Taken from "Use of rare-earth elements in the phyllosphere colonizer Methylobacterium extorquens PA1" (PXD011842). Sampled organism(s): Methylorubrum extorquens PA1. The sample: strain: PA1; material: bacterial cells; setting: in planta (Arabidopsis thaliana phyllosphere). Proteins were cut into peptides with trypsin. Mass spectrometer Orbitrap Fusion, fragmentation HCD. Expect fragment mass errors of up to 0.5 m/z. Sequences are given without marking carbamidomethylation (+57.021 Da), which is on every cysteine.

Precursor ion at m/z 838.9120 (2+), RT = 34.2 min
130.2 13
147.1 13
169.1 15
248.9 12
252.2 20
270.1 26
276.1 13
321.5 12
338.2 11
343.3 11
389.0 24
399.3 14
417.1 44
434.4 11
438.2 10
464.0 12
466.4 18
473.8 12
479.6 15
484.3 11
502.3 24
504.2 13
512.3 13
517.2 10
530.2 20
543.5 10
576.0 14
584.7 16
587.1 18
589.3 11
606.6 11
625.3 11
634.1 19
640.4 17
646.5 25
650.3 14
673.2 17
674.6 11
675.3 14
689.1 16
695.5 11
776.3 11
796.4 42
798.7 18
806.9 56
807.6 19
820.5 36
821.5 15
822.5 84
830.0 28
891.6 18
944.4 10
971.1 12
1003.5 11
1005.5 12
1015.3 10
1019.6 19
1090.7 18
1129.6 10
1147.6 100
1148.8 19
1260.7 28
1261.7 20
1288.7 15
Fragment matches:
ion	m/z
y1 +K	147.1
y2 +E	276.1
y4 +QL	517.2
y5 +E	646.5
y7 +SS	820.5
y8 +A	891.6
y9 +Q	1019.6
y10 +A	1090.7
y11 +G	1147.6
y12 +I	1260.7
b2 +PA	169.1
b3 +T	270.1
b4 +M[Oxidation]	417.1
b5 +I	530.2
b10	944.4
b13 +SEQ	1288.7
y1-NH3	130.2
y11-H2O	1129.6
b3-H2O	252.2
b4-H2O	399.3
b5-H2O	512.3
b7-H2O	640.4
a5	502.3
parent-H2O²⁺	830.0
y7 isotope	821.5
y11 isotope	1148.8
y12 isotope	1261.7
Potential peptides:
#1 PATM[Oxidation]IGAQASSEQLEK, high, 99%
Modifications: oxidation on M4
Molecular formula: C69H117N19O27S
Calculated mass: 1675.8087 Da
Intensity explained: 48%
Bonds covered: 14 of 15
Protein's organism: Methylorubrum extorquens
Precursor neutral mass: 1675.809 Da
Specificity: one end was not made by the enzyme